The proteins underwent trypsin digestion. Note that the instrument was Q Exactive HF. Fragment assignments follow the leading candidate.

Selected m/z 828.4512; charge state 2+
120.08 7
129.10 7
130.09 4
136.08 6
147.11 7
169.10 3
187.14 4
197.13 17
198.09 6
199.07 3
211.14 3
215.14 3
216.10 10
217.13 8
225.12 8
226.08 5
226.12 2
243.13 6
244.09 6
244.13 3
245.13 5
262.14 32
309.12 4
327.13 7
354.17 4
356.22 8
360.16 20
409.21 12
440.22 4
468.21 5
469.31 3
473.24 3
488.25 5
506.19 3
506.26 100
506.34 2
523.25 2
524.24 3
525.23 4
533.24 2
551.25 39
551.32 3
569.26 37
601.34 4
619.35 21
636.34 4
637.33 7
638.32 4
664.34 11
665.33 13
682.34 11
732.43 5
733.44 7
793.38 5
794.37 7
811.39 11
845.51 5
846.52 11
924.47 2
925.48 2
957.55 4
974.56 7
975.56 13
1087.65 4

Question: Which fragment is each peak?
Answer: F immonium at 120.08; y1-18 at 129.10; y1-17 at 130.09; y1 at 147.11; internal TL-28 at 187.14; a2 at 197.13; internal NT-18 at 198.09; internal LP at 211.14; internal TL at 215.14; internal NT at 216.10; internal PF-28 at 217.13; b2 at 225.12; internal EN-18 at 226.08; internal IE at 243.13; internal EN at 244.09; y2-18 at 244.13; internal PF at 245.13; y2 at 262.14; b3 at 354.17; internal LEL at 356.22; internal PFD at 360.16; y3 at 409.21; a4 at 440.22; b4 at 468.21; internal LELL at 469.31; internal LPFD at 473.24; y4-18 at 488.25; y4 at 506.26; b5-18 at 551.25; b5 at 569.26; y5-18 at 601.34; y5 at 619.35; b6-18 at 664.34; b6 at 682.34; y6 at 732.43; b7-18 at 793.38; b7 at 811.39; y7 at 845.51; b8 at 924.47; b8 13C at 925.48; y8 at 974.56; y9 at 1087.65

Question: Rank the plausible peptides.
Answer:
1. [Gln->pyro-Glu]-QIENTLELLLPFDK	0.99

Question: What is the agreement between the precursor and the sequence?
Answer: From the calculated m/z, 828.4482, an error of +3.7 ppm follows.

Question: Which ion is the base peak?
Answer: m/z 506.26 is assigned as y4, that is, the last 4 residues (PFDK), charge 1+.